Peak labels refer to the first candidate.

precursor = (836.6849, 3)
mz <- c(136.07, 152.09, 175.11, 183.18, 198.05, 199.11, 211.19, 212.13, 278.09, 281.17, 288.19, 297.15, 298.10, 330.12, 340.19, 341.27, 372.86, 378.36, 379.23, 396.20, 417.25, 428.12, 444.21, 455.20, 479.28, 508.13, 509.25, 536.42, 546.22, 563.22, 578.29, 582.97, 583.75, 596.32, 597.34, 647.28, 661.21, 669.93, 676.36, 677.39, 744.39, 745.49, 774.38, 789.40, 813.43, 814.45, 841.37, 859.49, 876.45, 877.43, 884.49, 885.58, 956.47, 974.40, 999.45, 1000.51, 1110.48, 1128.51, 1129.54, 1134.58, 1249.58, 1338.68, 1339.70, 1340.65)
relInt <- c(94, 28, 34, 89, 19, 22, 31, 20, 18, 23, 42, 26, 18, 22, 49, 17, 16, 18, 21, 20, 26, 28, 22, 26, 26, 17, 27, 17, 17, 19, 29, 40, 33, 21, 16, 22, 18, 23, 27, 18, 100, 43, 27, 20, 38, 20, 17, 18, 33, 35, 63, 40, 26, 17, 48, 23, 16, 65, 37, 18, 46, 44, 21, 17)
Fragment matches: [(175.11, "y(1)"), (198.05, "b(2)-H3PO4"), (199.11, "b(3) 2+ or b(4)-H3PO4 2+"), (278.09, "b(2)-H2O"), (288.19, "y(2)"), (372.86, "y(6) 2+"), (379.23, "b(3)-H2O"), (396.20, "b(4)-H3PO4"), (417.25, "y(3)"), (444.21, "b(8)-H3PO4 2+"), (536.42, "b(10)-H3PO4 2+"), (546.22, "y(4)"), (563.22, "a(5)"), (647.28, "y(5)"), (669.93, "y(12)-H3PO4 2+"), (744.39, "y(6)"), (745.49, "y(6) isotope"), (774.38, "b(7)-H3PO4"), (813.43, "y(7)-H3PO4"), (814.45, "y(7)-H3PO4 isotope"), (884.49, "y(8)-H3PO4"), (885.58, "y(8)-H3PO4 isotope"), (974.40, "b(9)-H3PO4"), (999.45, "y(9)-H3PO4"), (1000.51, "y(9)-H3PO4 isotope")]
Top hit: S[Phospho]KTPPS[Phospho]NLSPIEDAS[Phospho]PTEELR
Confidence: low
Other contenders: SKT[Phospho]PPS[Phospho]NLSPIEDAS[Phospho]PTEELR [very low]; S[Phospho]KT[Phospho]PPSNLSPIEDAS[Phospho]PTEELR [very low]; S[Phospho]KTPPSNLS[Phospho]PIEDAS[Phospho]PTEELR [very low]
Protein match: Protein bassoon (Bsn, O88737)
Residues: 1100-1120

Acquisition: The sample was sourced from Mus musculus. The mass spectrometer was Orbitrap Fusion Lumos. Fragment masses are of low resolution, good to about 0.5 m/z.